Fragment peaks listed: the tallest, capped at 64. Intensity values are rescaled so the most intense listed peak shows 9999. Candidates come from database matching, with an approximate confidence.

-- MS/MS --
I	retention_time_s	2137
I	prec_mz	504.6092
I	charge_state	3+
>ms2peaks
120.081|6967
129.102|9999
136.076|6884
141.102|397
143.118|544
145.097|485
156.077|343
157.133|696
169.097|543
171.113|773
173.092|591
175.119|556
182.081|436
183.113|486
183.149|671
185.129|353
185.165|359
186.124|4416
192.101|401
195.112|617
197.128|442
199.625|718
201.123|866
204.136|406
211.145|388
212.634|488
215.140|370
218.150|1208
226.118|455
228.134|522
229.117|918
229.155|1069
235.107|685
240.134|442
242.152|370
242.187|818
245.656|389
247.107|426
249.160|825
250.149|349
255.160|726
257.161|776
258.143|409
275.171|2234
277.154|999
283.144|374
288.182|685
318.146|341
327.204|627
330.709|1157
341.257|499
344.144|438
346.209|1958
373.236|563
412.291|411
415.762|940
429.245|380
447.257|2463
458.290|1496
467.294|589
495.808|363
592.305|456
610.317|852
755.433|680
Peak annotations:
* 218.150 = y2
* 275.171 = y3
* 346.209 = y4
* 447.257 = y5
* 610.317 = y6
* 242.187 = b2
* 341.257 = b3
* 412.291 = b4
* 755.433 = b7
* 201.123 = y2-NH3
* 257.161 = y3-H2O
* 258.143 = y3-NH3
* 429.245 = y5-H2O
* 592.305 = y6-H2O
* 344.144 = internal LDD
* 120.081 = imm F
* 136.076 = imm Y
Call: LKVALDDFYTAGKA (prob. 99%)
Monoisotopic mass: 1510.8031 Da; Precursor error: +1.7 ppm; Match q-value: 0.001; Precursor neutral mass: 1510.806 Da; Residues the ladder does not order: L1-K2, L5-D7, K13-A14

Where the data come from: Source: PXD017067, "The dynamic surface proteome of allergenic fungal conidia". Live conidia washed in ammonium bicarbonate, shaved with trypsin for 5 min, filtered and dried; secreted proteins purified by C4 SPE and digested. Nano-RSLC C18 reversed-phase, Q Exactive Plus/HF, positive mode, Top10 DDA with HCD. Cleavage enzyme: trypsin.